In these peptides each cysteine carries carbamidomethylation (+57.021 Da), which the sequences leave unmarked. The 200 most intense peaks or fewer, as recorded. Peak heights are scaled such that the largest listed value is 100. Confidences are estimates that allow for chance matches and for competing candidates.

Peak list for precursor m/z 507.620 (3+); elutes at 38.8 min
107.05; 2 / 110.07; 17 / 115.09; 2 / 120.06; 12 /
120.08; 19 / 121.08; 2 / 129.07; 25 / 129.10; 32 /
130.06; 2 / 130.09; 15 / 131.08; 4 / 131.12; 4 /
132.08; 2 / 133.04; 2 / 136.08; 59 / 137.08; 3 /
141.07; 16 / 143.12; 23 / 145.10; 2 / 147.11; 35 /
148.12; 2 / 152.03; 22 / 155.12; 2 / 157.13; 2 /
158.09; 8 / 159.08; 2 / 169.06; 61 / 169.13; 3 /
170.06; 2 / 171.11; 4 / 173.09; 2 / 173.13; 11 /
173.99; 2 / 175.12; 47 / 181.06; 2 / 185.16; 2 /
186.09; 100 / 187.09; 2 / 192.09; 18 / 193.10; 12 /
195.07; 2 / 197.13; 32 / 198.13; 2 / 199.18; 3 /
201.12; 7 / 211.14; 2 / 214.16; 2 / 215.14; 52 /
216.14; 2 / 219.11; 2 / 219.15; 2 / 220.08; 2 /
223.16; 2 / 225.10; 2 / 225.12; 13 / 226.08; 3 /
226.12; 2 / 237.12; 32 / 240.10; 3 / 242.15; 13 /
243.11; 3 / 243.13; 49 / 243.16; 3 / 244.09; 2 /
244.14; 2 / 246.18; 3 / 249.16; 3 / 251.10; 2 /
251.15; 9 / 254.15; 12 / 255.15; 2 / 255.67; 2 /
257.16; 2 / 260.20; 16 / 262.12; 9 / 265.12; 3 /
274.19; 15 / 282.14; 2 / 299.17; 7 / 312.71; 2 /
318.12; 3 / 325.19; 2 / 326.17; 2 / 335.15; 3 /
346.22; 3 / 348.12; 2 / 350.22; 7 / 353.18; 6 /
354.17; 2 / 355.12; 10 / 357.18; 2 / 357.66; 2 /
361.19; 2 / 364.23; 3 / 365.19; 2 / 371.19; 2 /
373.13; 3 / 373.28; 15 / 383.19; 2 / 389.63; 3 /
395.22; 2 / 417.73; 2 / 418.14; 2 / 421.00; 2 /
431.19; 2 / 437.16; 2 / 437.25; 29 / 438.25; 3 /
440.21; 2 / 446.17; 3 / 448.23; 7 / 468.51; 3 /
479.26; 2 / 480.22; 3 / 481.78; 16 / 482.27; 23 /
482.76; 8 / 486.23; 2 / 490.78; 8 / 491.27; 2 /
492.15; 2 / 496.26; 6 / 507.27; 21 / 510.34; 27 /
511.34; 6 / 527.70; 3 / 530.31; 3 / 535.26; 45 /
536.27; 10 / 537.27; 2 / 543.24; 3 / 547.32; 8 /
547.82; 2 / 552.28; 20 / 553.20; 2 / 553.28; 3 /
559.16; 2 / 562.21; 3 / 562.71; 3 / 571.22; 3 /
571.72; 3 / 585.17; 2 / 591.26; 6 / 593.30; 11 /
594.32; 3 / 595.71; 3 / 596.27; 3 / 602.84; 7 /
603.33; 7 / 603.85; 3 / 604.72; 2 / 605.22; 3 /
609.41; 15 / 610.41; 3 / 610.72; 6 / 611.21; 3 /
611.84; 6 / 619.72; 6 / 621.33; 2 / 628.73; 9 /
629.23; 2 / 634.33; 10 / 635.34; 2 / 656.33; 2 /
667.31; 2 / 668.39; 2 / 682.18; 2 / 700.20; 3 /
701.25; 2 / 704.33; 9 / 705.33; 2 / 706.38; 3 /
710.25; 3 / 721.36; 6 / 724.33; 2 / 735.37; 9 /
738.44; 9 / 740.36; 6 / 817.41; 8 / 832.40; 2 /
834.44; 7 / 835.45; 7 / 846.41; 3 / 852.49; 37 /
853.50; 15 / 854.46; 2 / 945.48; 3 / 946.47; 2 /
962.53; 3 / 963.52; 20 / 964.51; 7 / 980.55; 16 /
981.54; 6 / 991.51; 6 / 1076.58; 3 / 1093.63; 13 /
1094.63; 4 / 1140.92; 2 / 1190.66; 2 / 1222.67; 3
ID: GQIEIQNEVHLIK [99%]
Modified residues: none
Molecular formula: C67H113N19O21
Theoretical neutral mass: 1519.8358 Da
Intensity explained: 36%
Bonds covered: 11 of 12
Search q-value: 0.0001
Source protein: 60S acidic ribosomal protein P0 (TGGT1_218410, A0A125YFP0)
Residues the ladder does not order: G1-Q2
Labelled peaks:
147.11,y1+
260.20,y2+
373.28,y3+
510.34,y4+
255.67,y4++
609.41,y5+
738.44,y6+
852.49,y7+
980.55,y8+
490.78,y8++
1093.63,y9+
547.32,y9++
1222.67,y10+
611.84,y10++
668.39,y11++
186.09,b2+
299.17,b3+
129.10,y1-H2O+
130.09,y1-NH3+
962.53,y8-H2O+
963.52,y8-NH3+
481.78,y8-H2O++
482.27,y8-NH3++
602.84,y10-H2O++
603.33,y10-NH3++
169.06,b2-NH3+
282.14,b3-NH3+
158.09,a2+
350.22,int(VHL)
353.18,int(QIE-H2O)
364.23,int(HLI)
371.19,int(QIE)
479.26,int(EVHL)
110.07,H immonium
148.12,y1+ iso1
170.06,b2-NH3+ iso1
187.09,b2+ iso1
511.34,y4+ iso1
547.82,y9++ iso1
610.41,y5+ iso1
853.50,y7+ iso1
1094.63,y9+ iso1

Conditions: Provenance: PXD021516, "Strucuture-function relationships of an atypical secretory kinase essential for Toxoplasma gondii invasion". Organism: Toxoplasma gondii GT1. The digestion used trypsin. Data acquired on Q Exactive Plus.